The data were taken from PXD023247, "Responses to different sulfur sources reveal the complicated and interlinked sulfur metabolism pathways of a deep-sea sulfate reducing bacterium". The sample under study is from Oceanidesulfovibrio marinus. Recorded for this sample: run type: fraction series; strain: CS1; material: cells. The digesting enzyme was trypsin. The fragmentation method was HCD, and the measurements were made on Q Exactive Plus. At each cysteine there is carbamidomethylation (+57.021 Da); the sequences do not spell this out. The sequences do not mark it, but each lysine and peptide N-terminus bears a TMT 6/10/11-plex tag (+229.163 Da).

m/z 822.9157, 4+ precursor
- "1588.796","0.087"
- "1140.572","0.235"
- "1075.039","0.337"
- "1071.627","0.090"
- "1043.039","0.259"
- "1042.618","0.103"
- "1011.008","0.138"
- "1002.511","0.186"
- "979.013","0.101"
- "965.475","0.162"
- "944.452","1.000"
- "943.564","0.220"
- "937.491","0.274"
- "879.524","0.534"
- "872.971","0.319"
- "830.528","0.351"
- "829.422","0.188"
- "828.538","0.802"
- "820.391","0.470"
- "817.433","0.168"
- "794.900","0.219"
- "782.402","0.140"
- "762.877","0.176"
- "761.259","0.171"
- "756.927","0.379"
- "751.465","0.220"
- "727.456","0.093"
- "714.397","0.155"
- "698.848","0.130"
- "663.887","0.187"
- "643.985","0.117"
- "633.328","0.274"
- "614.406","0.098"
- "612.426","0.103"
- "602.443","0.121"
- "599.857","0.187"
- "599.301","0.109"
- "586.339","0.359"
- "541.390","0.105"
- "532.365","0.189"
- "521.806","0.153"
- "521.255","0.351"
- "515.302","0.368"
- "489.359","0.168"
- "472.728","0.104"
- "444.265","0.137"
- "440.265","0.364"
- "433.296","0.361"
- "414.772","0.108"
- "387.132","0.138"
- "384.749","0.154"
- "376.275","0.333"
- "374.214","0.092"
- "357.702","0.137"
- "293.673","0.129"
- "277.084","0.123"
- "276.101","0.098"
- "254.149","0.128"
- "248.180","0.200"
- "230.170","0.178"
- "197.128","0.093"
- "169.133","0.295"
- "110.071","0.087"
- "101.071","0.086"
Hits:
  DVAAQDDPVGAM(ox)ETMWQRPN(deam)GLQVGK - 98%
Elemental formula: C135[13C]8H228N36[15N]2O46S2
Share of listed intensity explained: 51%
Bonds covered: 18 of 25
From protein: Gamma-glutamyl phosphate reductase (proA, A0ABX6NCR7)
Position in protein: 90-115
Stretches of unproven order: D1-V2, P8-V9, G10-A11, T14-M15, P19-N20, G21-Q23
Fragment assignments:
- "1588.796","0.087" "?"
- "1140.572","0.235" "b9"
- "1075.039","0.337" "y17(2+)"
- "1071.627","0.090" "?"
- "1043.039","0.259" "y17-64(2+)"
- "1042.618","0.103" "?"
- "1011.008","0.138" "y15(2+)"
- "1002.511","0.186" "?"
- "979.013","0.101" "y15-64(2+)"
- "965.475","0.162" "?"
- "944.452","1.000" "b7"
- "943.564","0.220" "?"
- "937.491","0.274" "y14(2+)"
- "879.524","0.534" "?"
- "872.971","0.319" "y13(2+)"
- "830.528","0.351" "y6"
- "829.422","0.188" "b6"
- "828.538","0.802" "?"
- "820.391","0.470" "?"
- "817.433","0.168" "?"
- "794.900","0.219" "?"
- "782.402","0.140" "y19(3+)"
- "762.877","0.176" "?"
- "761.259","0.171" "?"
- "756.927","0.379" "y11(2+)"
- "751.465","0.220" "?"
- "727.456","0.093" "?"
- "714.397","0.155" "b5"
- "698.848","0.130" "?"
- "663.887","0.187" "y10(2+)"
- "643.985","0.117" "?"
- "633.328","0.274" "?"
- "614.406","0.098" "?"
- "612.426","0.103" "?"
- "602.443","0.121" "?"
- "599.857","0.187" "y9(2+)"
- "599.301","0.109" "?"
- "586.339","0.359" "b4"
- "541.390","0.105" "?"
- "532.365","0.189" "y3"
- "521.806","0.153" "y8(2+)"
- "521.255","0.351" "?"
- "515.302","0.368" "b3"
- "489.359","0.168" "?"
- "472.728","0.104" "?"
- "444.265","0.137" "b2"
- "440.265","0.364" "?"
- "433.296","0.361" "y2"
- "414.772","0.108" "?"
- "387.132","0.138" "?"
- "384.749","0.154" "?"
- "376.275","0.333" "y1"
- "374.214","0.092" "?"
- "357.702","0.137" "?"
- "293.673","0.129" "?"
- "277.084","0.123" "int M(ox)E"
- "276.101","0.098" "int GAM(ox)"
- "254.149","0.128" "int PVG"
- "248.180","0.200" "?"
- "230.170","0.178" "intact tag"
- "197.128","0.093" "int PV"
- "169.133","0.295" "int PV-28"
- "110.071","0.087" "?"
- "101.071","0.086" "imm Q"